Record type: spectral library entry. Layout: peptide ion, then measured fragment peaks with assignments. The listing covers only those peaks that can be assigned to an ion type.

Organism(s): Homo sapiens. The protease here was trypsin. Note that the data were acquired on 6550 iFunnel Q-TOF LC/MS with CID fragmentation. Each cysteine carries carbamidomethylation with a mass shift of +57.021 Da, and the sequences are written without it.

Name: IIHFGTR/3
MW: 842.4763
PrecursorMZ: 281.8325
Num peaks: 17
86.096 100 imm(L/I)
110.071 2 imm(H)
120.080 2 imm(F)
175.118 3 y1
199.177 3 a2
223.155 1 int IH-CO
244.136 3 y6 3+
251.148 9 int IH
276.164 2 y2
309.161 21 y5 2+
316.161 1 y3-NH3
333.187 5 y3
346.224 1 b3-H2O
364.233 1 b3
365.702 43 y6 2+
398.216 2 int IHF
480.254 16 y4
Confidence: very high